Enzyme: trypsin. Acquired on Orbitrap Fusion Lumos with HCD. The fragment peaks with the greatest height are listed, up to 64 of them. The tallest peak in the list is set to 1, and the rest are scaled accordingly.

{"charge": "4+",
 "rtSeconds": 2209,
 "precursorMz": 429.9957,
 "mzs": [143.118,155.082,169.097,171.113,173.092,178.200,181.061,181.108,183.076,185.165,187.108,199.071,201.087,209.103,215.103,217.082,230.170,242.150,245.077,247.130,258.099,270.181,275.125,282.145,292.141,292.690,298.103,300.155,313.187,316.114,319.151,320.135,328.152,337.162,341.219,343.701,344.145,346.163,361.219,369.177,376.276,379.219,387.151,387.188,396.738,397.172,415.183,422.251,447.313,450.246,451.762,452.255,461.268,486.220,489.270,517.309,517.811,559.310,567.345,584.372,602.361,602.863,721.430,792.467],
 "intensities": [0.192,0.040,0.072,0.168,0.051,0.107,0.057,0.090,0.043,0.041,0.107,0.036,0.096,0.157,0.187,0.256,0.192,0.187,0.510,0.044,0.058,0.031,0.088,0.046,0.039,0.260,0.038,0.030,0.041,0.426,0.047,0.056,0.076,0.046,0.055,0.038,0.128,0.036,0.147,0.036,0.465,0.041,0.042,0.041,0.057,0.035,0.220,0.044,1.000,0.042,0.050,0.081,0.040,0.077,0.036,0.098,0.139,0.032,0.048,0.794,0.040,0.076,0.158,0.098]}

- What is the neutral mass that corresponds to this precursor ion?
  Taking the proton mass 1.00728 off the m/z and then multiplying by 4 gives 1715.954 Da.

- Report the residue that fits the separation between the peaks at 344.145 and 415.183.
  That is a gap of 71.038, so it matches alanine (A) (residue mass 71.037).

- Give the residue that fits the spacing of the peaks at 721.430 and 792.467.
  The spacing of 71.037 matches alanine (A), whose residue mass is 71.037.

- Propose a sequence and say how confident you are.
  VDEAVAVLQAHHAK(+229.16) (confidence 99%)

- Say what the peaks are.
  143.118	int(AV-CO)
171.113	int(AV)
173.092	int(EA-CO)
181.108	int(AH-CO)
183.076	int(EA-H2O)
187.108	a2
201.087	int(EA)
209.103	int(AH)
215.103	b2
217.082	int(DE-CO)
230.170	cleaved tag
242.150	int(LQ)
245.077	int(DE)
247.130	int(HH-CO)
270.181	int(VAV)
275.125	int(HH)
282.145	int(EAV-H2O)
292.690	y3++
298.103	int(DEA-H2O)
300.155	int(EAV)
313.187	int(LQA)
316.114	int(DEA)
337.162	int(QAH)
341.219	int(VLQ)
344.145	b3
346.163	int(AHH)
361.219	y4++
376.276	y1
387.188	a4
396.738	y5++
397.172	b4-H2O
415.183	b4
447.313	y2
450.246	int(LQAH)
452.255	y6-NH3++
517.309	y7++
567.345	y3-NH3
584.372	y3
602.361	y9++
721.430	y4
792.467	y5

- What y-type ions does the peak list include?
  y1, y2, y3, y4, y5, y7 and y9.